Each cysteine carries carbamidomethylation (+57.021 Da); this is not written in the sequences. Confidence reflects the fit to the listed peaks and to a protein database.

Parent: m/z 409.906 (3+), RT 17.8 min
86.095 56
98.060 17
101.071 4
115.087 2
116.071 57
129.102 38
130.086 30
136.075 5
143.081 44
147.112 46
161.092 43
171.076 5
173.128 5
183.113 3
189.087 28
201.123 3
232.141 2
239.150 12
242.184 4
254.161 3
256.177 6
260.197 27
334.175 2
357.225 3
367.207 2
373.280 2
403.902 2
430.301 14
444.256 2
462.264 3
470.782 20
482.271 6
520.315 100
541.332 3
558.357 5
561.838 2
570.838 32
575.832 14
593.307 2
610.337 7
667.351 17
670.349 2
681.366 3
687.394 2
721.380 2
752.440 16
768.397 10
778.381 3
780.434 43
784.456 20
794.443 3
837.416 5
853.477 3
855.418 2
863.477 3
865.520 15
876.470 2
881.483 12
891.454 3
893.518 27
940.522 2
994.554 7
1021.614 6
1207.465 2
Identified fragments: 147.112 is y(1) +K | 260.197 is y(2) +L | 373.280 is y(3) +L | 430.301 is y(4) +G | 558.357 is y(5) +Q | 784.456 is y(7) +PE | 470.782 is y(8)++ +R | 520.315 is y(9)++ +V | 570.838 is y(10)++ +T | 189.087 is b(2) +ST | 444.256 is b(4) +VR | 670.349 is b(6) +PE | 129.102 is y(1)-H2O | 130.086 is y(1)-NH3 | 242.184 is y(2)-H2O | 541.332 is y(5)-NH3 | 462.264 is y(8)-NH3++ | 1021.614 is y(9)-H2O | 561.838 is y(10)-H2O++ | 171.076 is b(2)-H2O | 837.416 is b(8)-H2O | 161.092 is a(2) | 403.902 is precursor-H2O+++ | 173.128 is int. TV-CO | 183.113 is int. TV-H2O | 201.123 is int. TV | 254.161 is int. RP | 256.177 is int. VR | 357.225 is int. TVR | 482.271 is int. VRPE | 86.095 is L/I immonium | 101.071 is Q immonium
Candidates:
* STVRPEQGLLK: 0.99
Modified residues: none; Explained intensity: 61%; Bond coverage: 9 of 10; Organism: Sordaria macrospora; Peptide ends: one end was not made by the enzyme; Order not fixed by the main ion series: P5-E6

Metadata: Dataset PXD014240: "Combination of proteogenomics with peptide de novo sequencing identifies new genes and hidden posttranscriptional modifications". The sample derives from Sordaria macrospora. Sample details: strain: R19027 (wild type); genotype: wild type; genome: PRJNA391581; material: mycelium; time: 7 days; medium: BMM liquid medium; method: trypsin digestion, pH 8. The proteins had been digested by trypsin.